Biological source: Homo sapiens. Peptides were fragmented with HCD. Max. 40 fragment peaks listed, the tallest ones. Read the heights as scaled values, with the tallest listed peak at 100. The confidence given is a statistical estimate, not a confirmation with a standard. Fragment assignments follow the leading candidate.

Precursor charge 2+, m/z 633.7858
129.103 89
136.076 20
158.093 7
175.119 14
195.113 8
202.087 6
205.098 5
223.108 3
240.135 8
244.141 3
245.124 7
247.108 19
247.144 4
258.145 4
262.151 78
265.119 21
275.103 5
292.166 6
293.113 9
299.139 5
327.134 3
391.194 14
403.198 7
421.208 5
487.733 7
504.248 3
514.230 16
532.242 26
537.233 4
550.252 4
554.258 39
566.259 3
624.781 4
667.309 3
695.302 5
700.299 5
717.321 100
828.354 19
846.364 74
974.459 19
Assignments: 136.08 imm Y; 158.09 y1-NH3; 175.12 y1; 240.14 internal KE-H2O; 244.14 y2-H2O; 245.12 y2-NH3; 258.15 internal KE; 262.15 y2; 265.12 a2; 275.10 b2-H2O; 292.17 internal YK; 293.11 b2; 299.14 internal YY-CO; 327.13 internal YY; 391.19 y3; 403.20 b3-H2O; 421.21 b3; 487.73 y7²⁺; 532.24 b4-H2O; 537.23 y4-NH3; 550.25 b4; 554.26 y4; 624.78 precursor-H2O²⁺; 695.30 b5-H2O; 700.30 y5-NH3; 717.32 y5; 828.35 y6-H2O; 846.36 y6; 974.46 y7
ID: EYKEYYESR
Probability: 0.99
PTMs: none | Molecular formula: C57H79N13O20 | Precursor mass error: +0.5 ppm | Species: Homo sapiens | Order not fixed by the main ion series: E1-Y2